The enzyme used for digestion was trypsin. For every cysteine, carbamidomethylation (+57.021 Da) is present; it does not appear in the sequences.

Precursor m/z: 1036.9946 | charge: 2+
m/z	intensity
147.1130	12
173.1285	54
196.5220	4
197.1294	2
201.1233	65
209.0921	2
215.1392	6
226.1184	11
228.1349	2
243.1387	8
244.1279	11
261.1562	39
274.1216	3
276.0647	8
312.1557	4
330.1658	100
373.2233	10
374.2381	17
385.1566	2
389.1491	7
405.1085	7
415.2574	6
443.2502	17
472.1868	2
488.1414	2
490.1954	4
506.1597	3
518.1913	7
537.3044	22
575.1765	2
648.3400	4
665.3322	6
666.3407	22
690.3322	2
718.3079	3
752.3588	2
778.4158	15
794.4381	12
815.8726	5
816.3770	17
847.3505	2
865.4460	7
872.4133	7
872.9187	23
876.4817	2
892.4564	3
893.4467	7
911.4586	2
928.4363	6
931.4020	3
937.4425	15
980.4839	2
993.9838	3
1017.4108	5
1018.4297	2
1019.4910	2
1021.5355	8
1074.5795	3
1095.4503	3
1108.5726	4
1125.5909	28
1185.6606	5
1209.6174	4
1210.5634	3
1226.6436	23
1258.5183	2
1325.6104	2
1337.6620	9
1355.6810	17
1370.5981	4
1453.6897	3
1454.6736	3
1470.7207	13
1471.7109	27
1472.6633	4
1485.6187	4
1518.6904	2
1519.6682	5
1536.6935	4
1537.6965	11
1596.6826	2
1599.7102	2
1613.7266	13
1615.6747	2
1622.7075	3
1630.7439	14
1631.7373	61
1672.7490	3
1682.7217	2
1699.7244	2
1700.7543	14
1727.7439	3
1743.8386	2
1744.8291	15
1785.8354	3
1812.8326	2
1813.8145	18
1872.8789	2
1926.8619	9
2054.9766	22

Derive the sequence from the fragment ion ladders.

Charge 2+ and m/z 1036.9946 put the neutral mass of the precursor at 2071.975 Da.

We read the y series from the C-terminus, starting from water plus a proton (19.018):
y1 147.1130: +128.0952 = K
y2 261.1562: +114.0432 = N
y3 374.2381: +113.0819 = L/I
y4 537.3044: +163.0663 = Y
y5 666.3407: +129.0363 = E
y6 794.4381: +128.0974 = K
y? 1125.5909: +331.1528 = a gap that this step does not resolve
y? 1226.6436: +101.0527 = T
y? 1355.6810: +129.0374 = E
y? 1470.7207: +115.0397 = D
y? 1630.7439: +160.0232 = C(+57.02)
y? 1743.8386: +113.0947 = L/I
y? 1872.8789: +129.0403 = E
MH+ - last y ion: 200.10 = a gap, perhaps L/I + S, or T + V

b ions: N-terminus first, starting mass one proton (1.007):
b2 201.1233: +200.1160 = a gap, perhaps L/I + S, or T + V
b3 330.1658: +129.0425 = E
b4 443.2502: +113.0844 = L/I
b6 718.3079: +275.0577 = a gap, perhaps C(+57.02) + D
b7 847.3505: +129.0426 = E
b? 1536.6935: +689.3430 = a gap that this step does not resolve
b? 1812.8326: +276.1391 = a gap, perhaps L/I + Y
b? 1926.8619: +114.0293 = N
From the final b ion to the whole peptide (MH+ minus water): 128.11 = K

So far the sequence reads <200.1160>ELCDET<331.1528>KEYLNK, with masses in place of the unread parts. Each L may be isoleucine.

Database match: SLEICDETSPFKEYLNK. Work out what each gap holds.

- SL: calculated 200.116, observed 200.1160
- SPF: calculated 331.153, observed 331.1528
Calculated mass 2071.977 Da; observed 2071.975 Da.

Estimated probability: 0.99
Peaks accounted for:
147.1130 y1
173.1285 a2
201.1233 b2
228.1349 int. LN
244.1279 y2-NH3
261.1562 y2
274.1216 int. IC
276.0647 int. CD
312.1557 b3-H2O
330.1658 b3
373.2233 int. PFK
374.2381 y3
389.1491 int. ICD
405.1085 int. CDE
415.2574 a4
443.2502 b4
518.1913 int. EICD
537.3044 y4
648.3400 y5-H2O
665.3322 int. PFKEY
666.3407 y5
718.3079 b6
778.4158 int. PFKEYL
794.4381 y6
815.8726 y13²⁺
847.3505 b7
872.4133 y14²⁺
928.4363 y15-NH3²⁺
1017.4108 b9-H2O
1021.5355 y8-NH3
1108.5726 y9-NH3
1125.5909 y9
1209.6174 y10-NH3
1226.6436 y10
1337.6620 y11-H2O
1355.6810 y11
1453.6897 y12-NH3
1470.7207 y12
1518.6904 b13-H2O
1519.6682 b13-NH3
1536.6935 b13
1613.7266 y13-NH3
1630.7439 y13
1682.7217 b14-NH3
1743.8386 y14
1812.8326 b15
1872.8789 y15
1926.8619 b16